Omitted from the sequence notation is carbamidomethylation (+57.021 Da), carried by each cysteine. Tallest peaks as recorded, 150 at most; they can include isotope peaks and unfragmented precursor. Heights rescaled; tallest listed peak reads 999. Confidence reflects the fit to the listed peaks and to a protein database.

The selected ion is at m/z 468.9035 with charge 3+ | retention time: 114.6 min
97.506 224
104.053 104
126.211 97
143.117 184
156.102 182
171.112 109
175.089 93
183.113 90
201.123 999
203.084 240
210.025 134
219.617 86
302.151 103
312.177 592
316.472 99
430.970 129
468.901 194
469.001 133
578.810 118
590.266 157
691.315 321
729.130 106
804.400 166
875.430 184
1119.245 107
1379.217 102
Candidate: DIMAVALTYDHR
Assignment confidence: very likely, 90%
Mods: none | Formula: C61H97N17O19S | Calculated mass: 1403.6867 Da | Explained intensity: 68% | Bonds covered: 5 of 11 | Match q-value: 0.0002 | Residues the ladder does not order: D1-V5, Y9-D10, H11-R12
Annotation: {"104.053": "immonium M", "143.117": "internal AV-CO", "171.112": "internal AV", "175.089": "internal MA-CO", "201.123": "a2", "203.084": "internal MA", "302.151": "internal MAV", "312.177": "y2", "468.901": "parent+++", "590.266": "y4", "691.315": "y5", "804.400": "y6", "875.430": "y7"}

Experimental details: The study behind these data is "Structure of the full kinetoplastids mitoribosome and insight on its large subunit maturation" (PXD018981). Species listed for the study: Leishmania tarentolae and Trypanosoma cruzi cruzi. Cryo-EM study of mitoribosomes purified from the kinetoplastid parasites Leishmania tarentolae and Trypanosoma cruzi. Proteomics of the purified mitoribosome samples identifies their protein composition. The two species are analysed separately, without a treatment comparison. enzyme=trypsin. Instrument of acquisition: Q Exactive.